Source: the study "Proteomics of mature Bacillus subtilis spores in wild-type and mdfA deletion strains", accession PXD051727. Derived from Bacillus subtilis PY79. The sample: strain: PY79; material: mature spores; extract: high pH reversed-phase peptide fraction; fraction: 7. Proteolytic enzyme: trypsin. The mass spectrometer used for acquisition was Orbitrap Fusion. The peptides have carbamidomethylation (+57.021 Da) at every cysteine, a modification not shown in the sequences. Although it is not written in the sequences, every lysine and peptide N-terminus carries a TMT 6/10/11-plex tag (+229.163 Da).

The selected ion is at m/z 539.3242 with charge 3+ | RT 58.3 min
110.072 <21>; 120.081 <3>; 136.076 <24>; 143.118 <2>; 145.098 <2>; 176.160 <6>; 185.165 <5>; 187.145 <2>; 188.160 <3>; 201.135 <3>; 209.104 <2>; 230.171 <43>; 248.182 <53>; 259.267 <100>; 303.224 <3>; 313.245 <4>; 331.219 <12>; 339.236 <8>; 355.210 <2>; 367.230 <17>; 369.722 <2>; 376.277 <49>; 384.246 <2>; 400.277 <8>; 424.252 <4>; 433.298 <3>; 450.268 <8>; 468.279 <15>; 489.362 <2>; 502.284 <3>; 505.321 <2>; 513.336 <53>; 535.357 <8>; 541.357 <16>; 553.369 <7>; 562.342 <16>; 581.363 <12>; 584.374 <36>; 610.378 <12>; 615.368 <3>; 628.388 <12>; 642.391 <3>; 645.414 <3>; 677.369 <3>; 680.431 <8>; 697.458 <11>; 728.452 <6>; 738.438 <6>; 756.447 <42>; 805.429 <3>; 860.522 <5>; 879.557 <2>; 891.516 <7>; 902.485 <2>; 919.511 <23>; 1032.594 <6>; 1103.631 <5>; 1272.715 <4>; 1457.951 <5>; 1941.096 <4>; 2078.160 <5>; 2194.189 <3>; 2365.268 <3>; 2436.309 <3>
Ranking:
#1 TPLSQYLAHK (confidence 0.99)
Modified residues: only the fixed ones | Chemical formula: C69[13C]8H124N16[15N]2O19 | Bond coverage: 8 of 9 | From protein: Putative pyruvate, phosphate dikinase regulatory protein (yqfL, P54470) | Residues: 158-167
What each peak is: 110.07 imm. H, 136.08 imm. Y, 209.10 int AH, 230.17 tag ion, 303.22 a1, 331.22 b1, 376.28 y1, 400.28 a2, 513.34 y2, 541.36 b3, 584.37 y3, 610.38 b4-H2O, 628.39 b4, 680.43 y4-NH3, 697.46 y4, 728.45 a5, 738.44 b5-H2O, 756.45 b5, 860.52 y5, 891.52 a6, 902.49 b6-NH3, 919.51 b6, 1032.59 b7, 1103.63 b8